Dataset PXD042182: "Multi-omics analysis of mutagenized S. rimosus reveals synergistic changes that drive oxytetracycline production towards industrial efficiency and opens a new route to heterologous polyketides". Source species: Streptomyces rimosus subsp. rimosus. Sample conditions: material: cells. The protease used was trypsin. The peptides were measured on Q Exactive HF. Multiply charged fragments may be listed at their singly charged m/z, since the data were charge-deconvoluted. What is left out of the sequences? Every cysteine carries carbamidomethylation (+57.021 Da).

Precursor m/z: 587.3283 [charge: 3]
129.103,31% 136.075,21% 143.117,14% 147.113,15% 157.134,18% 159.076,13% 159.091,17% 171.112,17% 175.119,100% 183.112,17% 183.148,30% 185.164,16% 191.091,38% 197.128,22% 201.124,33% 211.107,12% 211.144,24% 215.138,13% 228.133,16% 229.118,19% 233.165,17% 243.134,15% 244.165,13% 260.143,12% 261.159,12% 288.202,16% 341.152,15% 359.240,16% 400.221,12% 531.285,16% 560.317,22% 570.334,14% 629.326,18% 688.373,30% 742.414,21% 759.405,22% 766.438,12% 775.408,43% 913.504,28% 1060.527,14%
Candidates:
1. YPVLSQALLSGASGQLR (good)
PTMs: none | Formula: C78H130N22O24 | Mass error: +0.1 ppm | Backbone bonds with an ion: 6 of 16 | Protein match: 4-hydroxybenzoyl-CoA reductase subunit beta (hcrB2, A0ABY3ZBE9) | Protein positions: 88-104
Marked peaks: 175.119 = y1, 288.202 = y2, 775.408 = y8, 560.317 = b5, 688.373 = b6, 759.405 = b7, 400.221 = int(LSQA), 136.075 = imm Y